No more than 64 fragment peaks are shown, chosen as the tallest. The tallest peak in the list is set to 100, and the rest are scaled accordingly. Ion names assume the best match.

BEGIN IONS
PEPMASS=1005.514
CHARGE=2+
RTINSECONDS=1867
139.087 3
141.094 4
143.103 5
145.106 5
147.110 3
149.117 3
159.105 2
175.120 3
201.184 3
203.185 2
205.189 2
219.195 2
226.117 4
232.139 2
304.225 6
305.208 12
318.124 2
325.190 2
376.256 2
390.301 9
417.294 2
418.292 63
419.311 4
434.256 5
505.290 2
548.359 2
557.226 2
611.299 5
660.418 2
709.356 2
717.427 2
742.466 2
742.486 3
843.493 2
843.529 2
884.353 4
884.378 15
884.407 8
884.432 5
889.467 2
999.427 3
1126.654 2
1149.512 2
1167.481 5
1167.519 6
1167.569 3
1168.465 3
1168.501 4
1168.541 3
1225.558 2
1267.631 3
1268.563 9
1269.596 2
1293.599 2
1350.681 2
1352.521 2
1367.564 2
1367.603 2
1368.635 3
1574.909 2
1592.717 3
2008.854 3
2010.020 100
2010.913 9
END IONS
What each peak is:
m/z 175.120: y1 +R
m/z 611.299: y4 +YIC(cam)
m/z 884.407: y7 +SGE
m/z 999.427: y8 +D
m/z 1167.519: y10 +PA
m/z 1268.563: y11 +T
m/z 1367.603: y12 +V
m/z 1592.717: y14 +PQ
m/z 418.292: b1 +(itraq8)-L
m/z 742.486: b4 +PQV
m/z 843.529: b5 +T
m/z 1126.654: b8 +PAD
m/z 318.124: y2-NH3
m/z 1149.512: y10-H2O
m/z 390.301: a1
m/z 325.190: int(PQV)
m/z 557.226: int(PADSGE)
Sequence: (itraq8)-LPQVTPADSGEYIC(cam)R
Posterior probability: 0.99
Other contenders: none found
Modifications: an iTRAQ 8-plex tag on the N-terminus and carbamidomethylation on C14 | Bond coverage: 8 of 14 | Order not shown by the fragments: P2-Q3, P6-A7, S9-E11, Y12-C14

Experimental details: organism=Felis catus. Sample conditions: time: 7 days post-infection. The digest was prepared with trypsin. What were the spectra measured on? TripleTOF 5600.